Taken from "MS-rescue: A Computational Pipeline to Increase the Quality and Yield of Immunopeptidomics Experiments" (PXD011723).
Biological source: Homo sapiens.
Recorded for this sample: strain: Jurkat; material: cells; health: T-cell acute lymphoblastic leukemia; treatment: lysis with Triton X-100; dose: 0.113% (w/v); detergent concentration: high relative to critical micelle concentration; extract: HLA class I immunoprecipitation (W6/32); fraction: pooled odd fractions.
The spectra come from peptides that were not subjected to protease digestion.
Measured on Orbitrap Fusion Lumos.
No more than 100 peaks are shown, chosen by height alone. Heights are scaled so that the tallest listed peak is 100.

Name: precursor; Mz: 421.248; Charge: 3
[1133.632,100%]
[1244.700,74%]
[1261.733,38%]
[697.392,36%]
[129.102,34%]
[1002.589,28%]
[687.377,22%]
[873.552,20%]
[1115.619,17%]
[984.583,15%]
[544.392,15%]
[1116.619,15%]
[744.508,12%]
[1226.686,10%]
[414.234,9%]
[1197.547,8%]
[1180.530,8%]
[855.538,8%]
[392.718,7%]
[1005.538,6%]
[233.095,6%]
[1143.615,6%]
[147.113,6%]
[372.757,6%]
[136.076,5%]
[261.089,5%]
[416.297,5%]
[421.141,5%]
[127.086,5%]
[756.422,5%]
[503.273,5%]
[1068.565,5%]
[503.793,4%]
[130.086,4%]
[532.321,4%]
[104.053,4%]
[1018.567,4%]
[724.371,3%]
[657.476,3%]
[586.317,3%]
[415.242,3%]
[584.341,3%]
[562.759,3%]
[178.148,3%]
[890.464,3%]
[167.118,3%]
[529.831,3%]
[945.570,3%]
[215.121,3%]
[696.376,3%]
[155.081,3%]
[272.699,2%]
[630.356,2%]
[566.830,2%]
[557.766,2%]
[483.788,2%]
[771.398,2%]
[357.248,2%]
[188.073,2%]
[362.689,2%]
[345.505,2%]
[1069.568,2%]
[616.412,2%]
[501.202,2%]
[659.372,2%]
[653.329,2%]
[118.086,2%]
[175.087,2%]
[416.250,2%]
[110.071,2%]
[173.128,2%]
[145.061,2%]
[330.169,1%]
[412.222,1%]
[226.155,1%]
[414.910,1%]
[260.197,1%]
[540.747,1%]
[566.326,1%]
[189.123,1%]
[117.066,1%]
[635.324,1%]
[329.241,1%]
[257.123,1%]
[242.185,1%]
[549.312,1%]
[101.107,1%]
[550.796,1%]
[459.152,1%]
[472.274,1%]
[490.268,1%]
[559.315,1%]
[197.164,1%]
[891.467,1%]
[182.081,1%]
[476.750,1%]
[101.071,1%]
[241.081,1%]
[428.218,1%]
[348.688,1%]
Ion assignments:
1133.632,y9
1261.733,precursor
129.102,y1-18
1002.589,y8
873.552,y7
1115.619,b9
984.583,y8-18
544.392,y4
1116.619,b9 isotope
744.508,y6
855.538,y7-18
147.113,y1
372.757,y6^2+
416.297,y3
130.086,y1-17
104.053,imm(M)
657.476,y5
415.242,precursor-18^3+
272.699,y4^2+
501.202,b4-17
260.197,y2
329.241,y5^2+
242.185,y2-18
549.312,b9-18^2+
101.107,a1
Possible identities:
1. KMEESLKRLK - firm
Modifications: none | Matched intensity: 51% | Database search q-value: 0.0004 | Protein match: Conserved oligomeric Golgi complex subunit 2 (COG2, Q14746) | Location: 659-668 | Organism: Homo sapiens | Precursor neutral mass: 1260.722 Da